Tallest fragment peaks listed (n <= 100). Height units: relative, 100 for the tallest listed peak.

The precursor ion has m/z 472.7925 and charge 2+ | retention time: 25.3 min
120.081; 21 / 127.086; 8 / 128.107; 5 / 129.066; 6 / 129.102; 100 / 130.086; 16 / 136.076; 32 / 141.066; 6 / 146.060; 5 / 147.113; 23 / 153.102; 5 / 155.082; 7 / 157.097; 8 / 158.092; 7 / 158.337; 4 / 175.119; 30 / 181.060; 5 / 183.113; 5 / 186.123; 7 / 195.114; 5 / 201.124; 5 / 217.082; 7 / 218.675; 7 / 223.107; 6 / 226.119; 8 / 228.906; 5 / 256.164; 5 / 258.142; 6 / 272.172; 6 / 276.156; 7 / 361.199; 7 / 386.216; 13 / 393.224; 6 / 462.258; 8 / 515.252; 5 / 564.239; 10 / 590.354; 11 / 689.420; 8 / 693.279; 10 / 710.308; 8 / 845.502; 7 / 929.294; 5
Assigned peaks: 147.113 (y1) | 276.156 (y2) | 462.258 (y4) | 590.354 (y5) | 689.420 (y6) | 845.502 (y8) | 157.097 (b2) | 256.164 (b3) | 130.086 (y1-17) | 258.142 (y2-18) | 129.102 (a2)
Candidates:
* VGVVKSVEK (prob. 0.99)
PTMs: none | Error: +0.2 ppm | Intensity explained: 43% | Cleavages seen: 7 of 8 | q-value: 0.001 | Observed mass: 943.570 Da | Termini: one end was not made by the enzyme | Order not shown by the fragments: S6-V7

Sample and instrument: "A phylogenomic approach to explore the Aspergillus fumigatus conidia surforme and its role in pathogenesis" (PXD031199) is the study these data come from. Experimental condition: material: conidial surface peptides (trypsin shaving); medium: potato dextrose agar. The protease used was trypsin. Recorded on Q Exactive HF.